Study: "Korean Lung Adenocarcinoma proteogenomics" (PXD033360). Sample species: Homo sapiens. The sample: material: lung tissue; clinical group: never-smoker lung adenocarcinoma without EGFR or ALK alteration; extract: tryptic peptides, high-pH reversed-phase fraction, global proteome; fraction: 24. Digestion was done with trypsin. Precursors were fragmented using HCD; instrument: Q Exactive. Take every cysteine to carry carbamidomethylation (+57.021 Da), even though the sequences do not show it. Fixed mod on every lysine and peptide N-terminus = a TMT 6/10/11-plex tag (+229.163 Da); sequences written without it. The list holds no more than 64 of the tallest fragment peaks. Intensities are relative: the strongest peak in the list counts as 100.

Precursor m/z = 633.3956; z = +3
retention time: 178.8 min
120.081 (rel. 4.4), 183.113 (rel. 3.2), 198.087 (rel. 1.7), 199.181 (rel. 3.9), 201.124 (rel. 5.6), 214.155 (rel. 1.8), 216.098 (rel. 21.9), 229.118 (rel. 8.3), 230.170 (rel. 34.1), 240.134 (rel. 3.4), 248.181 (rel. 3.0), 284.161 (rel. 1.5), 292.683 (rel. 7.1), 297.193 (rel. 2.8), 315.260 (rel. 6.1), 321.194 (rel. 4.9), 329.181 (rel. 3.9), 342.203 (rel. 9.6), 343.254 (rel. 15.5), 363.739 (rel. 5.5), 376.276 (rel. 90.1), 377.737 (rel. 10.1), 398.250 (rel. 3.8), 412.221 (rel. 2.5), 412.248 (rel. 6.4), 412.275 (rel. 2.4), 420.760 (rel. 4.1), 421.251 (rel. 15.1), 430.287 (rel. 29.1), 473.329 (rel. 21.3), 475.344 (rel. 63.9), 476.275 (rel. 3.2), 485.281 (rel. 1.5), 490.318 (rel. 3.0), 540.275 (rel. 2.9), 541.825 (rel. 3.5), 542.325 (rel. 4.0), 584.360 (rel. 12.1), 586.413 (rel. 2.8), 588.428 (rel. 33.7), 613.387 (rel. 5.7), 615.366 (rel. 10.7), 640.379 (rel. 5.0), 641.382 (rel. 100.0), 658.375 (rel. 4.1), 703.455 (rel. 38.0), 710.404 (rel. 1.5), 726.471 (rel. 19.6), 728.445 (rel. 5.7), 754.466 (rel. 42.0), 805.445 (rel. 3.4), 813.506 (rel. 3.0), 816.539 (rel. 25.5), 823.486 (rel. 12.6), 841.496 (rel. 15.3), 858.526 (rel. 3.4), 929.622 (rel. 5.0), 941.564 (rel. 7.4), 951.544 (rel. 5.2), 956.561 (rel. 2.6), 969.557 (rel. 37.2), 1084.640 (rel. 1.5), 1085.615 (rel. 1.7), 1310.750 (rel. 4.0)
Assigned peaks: 376.276 y1, 475.344 y2, 588.428 y3, 703.455 y4, 816.539 y5, 929.622 y6, 343.254 b1, 430.287 b2, 584.360 b4, 641.382 b5, 754.466 b6, 841.496 b7, 969.557 b8, 1310.750 b11, 412.275 b2-H2O, 823.486 b7-H2O, 951.544 b8-H2O, 315.260 a1, 613.387 a5, 726.471 a6, 813.506 a7, 941.564 a8, 183.113 IS-H2O internal, 198.087 SQ-H2O internal, 201.124 IS internal, 216.098 SQ internal, 229.118 LD internal, 329.181 ISQ internal, 342.203 ILD internal, 412.221 PGGIS internal, 540.275 PGGISQ internal, 230.170 cleaved tag
Peptide matches:
* ISPGGISQILDLVK [0.99]
Modified residues: only the fixed ones
Monoisotopic mass: 1897.1654 Da
Share of listed intensity explained: 81%
Cleavages seen: 12 of 13
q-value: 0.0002
Species: Homo sapiens
Precursor neutral mass: 1897.165 Da